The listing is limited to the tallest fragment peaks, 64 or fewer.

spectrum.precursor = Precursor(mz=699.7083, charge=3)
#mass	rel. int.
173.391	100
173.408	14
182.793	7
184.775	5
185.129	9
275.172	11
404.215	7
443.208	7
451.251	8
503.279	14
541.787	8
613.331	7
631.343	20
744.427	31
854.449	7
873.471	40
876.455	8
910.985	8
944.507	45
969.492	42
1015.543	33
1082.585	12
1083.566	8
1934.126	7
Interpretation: LAAAGLDLEDLAAQ[Deamidated]LQVEGAK
Chance of being right: 99%
Lower-ranked matches: none
Modifications: deamidation on Q14; Chemical formula: C91H153N23O33; Calculated mass: 2096.1001 Da; Mass error: +1.4 ppm; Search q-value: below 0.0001; Precursor neutral mass: 2096.103 Da; Order not shown by the fragments: L1-A2, A3-D10, G19-K21
Marked peaks: y3+ (275.17); y4+ (404.22); y5+ (503.28); y6+ (631.34); y7+ (744.43); y8+ (873.47); y9+ (944.51); y10+ (1015.54); b2+ (185.13); b10+ (969.49); b11+ (1082.59); y6-H2O+ (613.33)

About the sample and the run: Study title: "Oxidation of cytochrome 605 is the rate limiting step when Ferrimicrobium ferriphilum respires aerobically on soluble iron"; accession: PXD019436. Source organism: Ferrimicrobium acidiphilum DSM 19497. Recorded for this sample: run type: fraction series; strain: DSM 19497; material: cells; fraction: basic reverse phase fraction 10. Cleaved with trypsin. The spectra come from Orbitrap Fusion, and fragmentation was by HCD.